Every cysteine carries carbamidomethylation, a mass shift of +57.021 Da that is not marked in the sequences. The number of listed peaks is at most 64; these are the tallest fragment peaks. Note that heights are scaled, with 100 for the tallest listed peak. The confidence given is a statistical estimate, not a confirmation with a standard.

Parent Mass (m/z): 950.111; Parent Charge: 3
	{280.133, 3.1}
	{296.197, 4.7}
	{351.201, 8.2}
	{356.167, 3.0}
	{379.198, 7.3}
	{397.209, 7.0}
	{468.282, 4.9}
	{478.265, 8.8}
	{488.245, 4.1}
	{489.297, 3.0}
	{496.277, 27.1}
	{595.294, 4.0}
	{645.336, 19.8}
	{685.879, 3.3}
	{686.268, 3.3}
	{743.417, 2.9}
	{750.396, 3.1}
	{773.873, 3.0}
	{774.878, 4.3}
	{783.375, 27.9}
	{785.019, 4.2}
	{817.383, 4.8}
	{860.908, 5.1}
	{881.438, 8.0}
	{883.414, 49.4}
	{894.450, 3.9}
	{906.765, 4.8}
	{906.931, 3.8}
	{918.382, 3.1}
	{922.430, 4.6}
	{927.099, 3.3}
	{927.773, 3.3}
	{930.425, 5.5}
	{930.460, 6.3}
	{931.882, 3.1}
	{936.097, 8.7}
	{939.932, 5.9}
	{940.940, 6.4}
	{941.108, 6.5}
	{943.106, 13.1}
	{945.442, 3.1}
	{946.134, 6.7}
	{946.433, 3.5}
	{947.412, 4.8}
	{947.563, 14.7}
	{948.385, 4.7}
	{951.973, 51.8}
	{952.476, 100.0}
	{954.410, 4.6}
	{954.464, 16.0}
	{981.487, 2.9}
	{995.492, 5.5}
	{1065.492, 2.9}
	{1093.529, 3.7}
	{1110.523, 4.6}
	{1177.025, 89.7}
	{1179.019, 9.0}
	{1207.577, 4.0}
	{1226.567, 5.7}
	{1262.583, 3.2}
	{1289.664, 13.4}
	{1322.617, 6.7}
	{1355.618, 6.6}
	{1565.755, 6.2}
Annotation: 280.133: b3-H2O, 296.197: int PVV, 379.198: b4-H2O, 397.209: b4, 468.282: a5, 478.265: b5-H2O, 496.277: b5, 860.908: y14(2+), 883.414: y22(3+), 1110.523: b10-H2O, 1177.025: y19(2+), 1207.577: b11-H2O, 1226.567: y20(2+)
Candidate sequences:
* EAPVVPNEEYPERPGEPDCPYYIK (0.60)
Measured neutral mass: 2847.311 Da

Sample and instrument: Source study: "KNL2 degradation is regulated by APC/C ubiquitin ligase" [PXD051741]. Origin (species): Arabidopsis thaliana. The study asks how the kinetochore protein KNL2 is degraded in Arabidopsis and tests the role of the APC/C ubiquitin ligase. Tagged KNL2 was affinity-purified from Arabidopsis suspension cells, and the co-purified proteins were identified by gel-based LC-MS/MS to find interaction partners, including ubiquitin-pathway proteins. Sample details: extract: IgG bead affinity purification, in-gel tryptic digest. Cleavage enzyme: trypsin. Instrument | maXis.